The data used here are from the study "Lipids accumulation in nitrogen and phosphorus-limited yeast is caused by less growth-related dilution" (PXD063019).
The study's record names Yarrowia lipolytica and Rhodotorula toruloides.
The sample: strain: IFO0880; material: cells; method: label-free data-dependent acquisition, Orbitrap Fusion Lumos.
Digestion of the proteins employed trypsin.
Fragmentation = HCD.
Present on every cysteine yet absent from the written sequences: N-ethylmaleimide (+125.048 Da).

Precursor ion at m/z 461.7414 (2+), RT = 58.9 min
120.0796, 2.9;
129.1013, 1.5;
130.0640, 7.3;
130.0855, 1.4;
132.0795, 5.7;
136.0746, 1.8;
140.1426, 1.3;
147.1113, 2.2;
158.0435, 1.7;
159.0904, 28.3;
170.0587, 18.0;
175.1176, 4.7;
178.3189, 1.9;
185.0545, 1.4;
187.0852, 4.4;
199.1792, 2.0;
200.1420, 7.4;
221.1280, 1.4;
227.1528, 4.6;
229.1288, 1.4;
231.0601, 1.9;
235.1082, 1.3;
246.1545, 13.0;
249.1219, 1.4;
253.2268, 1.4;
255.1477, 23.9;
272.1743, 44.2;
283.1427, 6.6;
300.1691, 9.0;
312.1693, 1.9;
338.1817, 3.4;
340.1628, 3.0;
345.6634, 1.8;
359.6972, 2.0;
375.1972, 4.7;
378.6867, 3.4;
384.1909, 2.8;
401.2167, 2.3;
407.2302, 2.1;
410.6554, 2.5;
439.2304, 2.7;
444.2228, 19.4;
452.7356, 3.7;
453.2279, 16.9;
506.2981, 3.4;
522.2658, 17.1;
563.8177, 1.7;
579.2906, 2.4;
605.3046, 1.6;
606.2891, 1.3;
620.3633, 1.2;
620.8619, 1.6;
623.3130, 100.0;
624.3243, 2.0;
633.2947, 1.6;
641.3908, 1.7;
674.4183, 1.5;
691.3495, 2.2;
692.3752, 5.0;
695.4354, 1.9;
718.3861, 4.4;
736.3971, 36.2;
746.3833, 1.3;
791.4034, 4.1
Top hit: WLTFEAR
Confidence in the match: very high, 99%
Other possibilities: none
Theoretical neutral mass: 921.4709 Da
Mass error: -2.8 ppm
Matched intensity: 63%
Bond coverage: 6 of 6
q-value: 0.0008
Observed mass: 921.468 Da
Residues the ladder does not order: none
Fragment annotation:
120.0796, 2.9 F immonium;
129.1013, 1.5 n/a;
130.0640, 7.3 n/a;
130.0855, 1.4 n/a;
132.0795, 5.7 n/a;
136.0746, 1.8 n/a;
140.1426, 1.3 n/a;
147.1113, 2.2 n/a;
158.0435, 1.7 n/a;
159.0904, 28.3 W immonium;
170.0587, 18.0 n/a;
175.1176, 4.7 y1+;
178.3189, 1.9 n/a;
185.0545, 1.4 n/a;
187.0852, 4.4 n/a;
199.1792, 2.0 n/a;
200.1420, 7.4 n/a;
221.1280, 1.4 int TF-CO;
227.1528, 4.6 n/a;
229.1288, 1.4 y2-NH3+;
231.0601, 1.9 n/a;
235.1082, 1.3 n/a;
246.1545, 13.0 y2+;
249.1219, 1.4 int TF;
253.2268, 1.4 n/a;
255.1477, 23.9 n/a;
272.1743, 44.2 a2+;
283.1427, 6.6 n/a;
300.1691, 9.0 b2+;
312.1693, 1.9 n/a;
338.1817, 3.4 n/a;
340.1628, 3.0 n/a;
345.6634, 1.8 n/a;
359.6972, 2.0 y6-H2O++;
375.1972, 4.7 y3+;
378.6867, 3.4 n/a;
384.1909, 2.8 n/a;
401.2167, 2.3 b3+;
407.2302, 2.1 n/a;
410.6554, 2.5 n/a;
439.2304, 2.7 n/a;
444.2228, 19.4 n/a;
452.7356, 3.7 prec-H2O++;
453.2279, 16.9 prec-NH3++;
506.2981, 3.4 n/a;
522.2658, 17.1 y4+;
563.8177, 1.7 n/a;
579.2906, 2.4 n/a;
605.3046, 1.6 y5-H2O+;
606.2891, 1.3 y5-NH3+;
620.3633, 1.2 n/a;
620.8619, 1.6 n/a;
623.3130, 100.0 y5+;
624.3243, 2.0 n/a;
633.2947, 1.6 n/a;
641.3908, 1.7 n/a;
674.4183, 1.5 n/a;
691.3495, 2.2 n/a;
692.3752, 5.0 n/a;
695.4354, 1.9 n/a;
718.3861, 4.4 y6-H2O+;
736.3971, 36.2 y6+;
746.3833, 1.3 n/a;
791.4034, 4.1 n/a